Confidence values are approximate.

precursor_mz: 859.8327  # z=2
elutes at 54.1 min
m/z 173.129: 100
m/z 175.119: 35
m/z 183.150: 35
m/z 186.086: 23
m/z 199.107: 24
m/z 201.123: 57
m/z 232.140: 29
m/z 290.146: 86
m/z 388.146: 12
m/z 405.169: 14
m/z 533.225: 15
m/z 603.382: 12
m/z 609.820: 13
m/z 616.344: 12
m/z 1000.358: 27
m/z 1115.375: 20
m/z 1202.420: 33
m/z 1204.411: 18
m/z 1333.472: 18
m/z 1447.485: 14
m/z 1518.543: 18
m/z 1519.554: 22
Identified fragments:
* 173.13 = a2
* 175.12 = y1
* 186.09 = internal-AN
* 201.12 = b2
* 290.15 = y2
* 388.15 = y3-NH3
* 405.17 = y3
* 533.23 = y5
* 1000.36 = y8
* 1115.38 = y9
* 1202.42 = y10
* 1333.47 = y11
* 1447.49 = y12
* 1518.54 = y13
* 1519.55 = y13 M+1
Possible sequences: {"TVANMSDFC[+57.0215]C[+57.0215]GAN[+0.9840]DR": "secure"}
PTMs: carbamidomethylation on C9, carbamidomethylation on C10 and deamidation on N13
Precursor error: +0.8 ppm
Cleavages seen: 10 of 14
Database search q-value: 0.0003
Protein: Proline--tRNA ligase (proS, Q1LIQ4)
Order taken from the database: T1-V2, F8-C10, G11-A12

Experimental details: The sample material stems from Cupriavidus metallidurans CH34. The sample: medium: Tris-buffered mineral salt medium with sodium gluconate. The protease used was trypsin. Recorded with HCD fragmentation (instrument: Orbitrap Exploris 480).